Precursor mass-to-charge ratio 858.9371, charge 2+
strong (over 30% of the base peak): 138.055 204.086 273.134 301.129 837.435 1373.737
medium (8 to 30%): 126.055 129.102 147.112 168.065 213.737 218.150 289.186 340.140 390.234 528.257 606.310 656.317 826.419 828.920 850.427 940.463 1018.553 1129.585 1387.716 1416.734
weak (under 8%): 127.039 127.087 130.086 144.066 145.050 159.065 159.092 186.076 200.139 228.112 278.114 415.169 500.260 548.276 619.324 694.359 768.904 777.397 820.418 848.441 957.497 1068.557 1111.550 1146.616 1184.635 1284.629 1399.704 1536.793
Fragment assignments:
129.102  y1-H2O
130.086  y1-NH3
147.112  y1
200.139  y2-H2O
218.150  y2
273.134  a2
278.114  YGG internal
289.186  y3
301.129  b2
340.140  b3-H2O
390.234  y4
415.169  b4
500.260  a5
528.257  b5
606.310  y6
656.317  b6
777.397  y7
826.419  b8
850.427  p-NH3²⁺
940.463  b9
1111.550  b10
1399.704  y14-NH3
1416.734  y14
Top candidate: HYGGLQGLNK[Carbamyl]SETAAK
Conf.: 90%
Theoretical neutral mass: 1715.8591 Da; Error: +0.3 ppm; Matched intensity: 57%; Bond coverage: 11 of 15; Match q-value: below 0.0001; Protein: Phosphoglycerate mutase (DPMN_164016, A0A9D4ESX3); Taxon: Dreissena polymorpha; Measured neutral mass: 1715.860 Da; Stretches of unproven order: H1-Y2, G7-L8, S11-E12

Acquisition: Sample species: Dreissena polymorpha. The proteins had been digested by trypsin. Spectrometer: Q Exactive HF.